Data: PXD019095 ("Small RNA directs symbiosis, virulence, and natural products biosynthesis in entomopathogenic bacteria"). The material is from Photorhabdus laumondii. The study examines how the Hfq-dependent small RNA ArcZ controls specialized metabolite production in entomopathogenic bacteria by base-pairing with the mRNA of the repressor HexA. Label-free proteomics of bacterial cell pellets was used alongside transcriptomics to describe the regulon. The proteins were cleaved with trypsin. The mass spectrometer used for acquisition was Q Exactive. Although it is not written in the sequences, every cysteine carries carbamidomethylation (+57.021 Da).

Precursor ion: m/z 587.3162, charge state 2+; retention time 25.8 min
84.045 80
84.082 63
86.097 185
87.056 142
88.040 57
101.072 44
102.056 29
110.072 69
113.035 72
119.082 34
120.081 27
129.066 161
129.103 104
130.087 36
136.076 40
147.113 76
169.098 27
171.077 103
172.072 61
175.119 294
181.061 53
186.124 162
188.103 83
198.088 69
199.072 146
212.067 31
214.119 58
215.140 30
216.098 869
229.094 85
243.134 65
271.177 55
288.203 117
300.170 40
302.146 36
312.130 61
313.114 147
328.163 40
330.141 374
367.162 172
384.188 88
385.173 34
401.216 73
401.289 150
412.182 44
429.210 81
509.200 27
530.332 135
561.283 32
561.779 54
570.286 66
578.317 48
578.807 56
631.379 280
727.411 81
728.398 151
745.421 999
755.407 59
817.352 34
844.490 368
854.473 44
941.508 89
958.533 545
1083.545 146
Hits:
  TNNVNTELLR (0.99)
Precursor error: +2.5 ppm
Intensity explained: 76%
Measured neutral mass: 1172.618 Da
Peak assignments:
  84.045 immonium E-18
  86.097 immonium L/I
  87.056 immonium N
  102.056 immonium E
  175.119 y1
  186.124 internal-NV-28
  188.103 a2
  198.088 b2-18
  199.072 b2-17
  214.119 internal-NV
  215.140 internal-EL-28
  216.098 b2
  229.094 internal-NN
  243.134 internal-EL
  271.177 y2-17
  288.203 y2
  302.146 a3
  312.130 b3-18
  313.114 b3-17
  328.163 internal-NNV
  330.141 b3
  401.216 a4
  401.289 y3
  412.182 b4-17
  429.210 b4
  530.332 y4
  578.807 precursor-17^2
  631.379 y5
  727.411 y6-18
  728.398 y6-17
  745.421 y6
  844.490 y7
  941.508 y8-17
  958.533 y8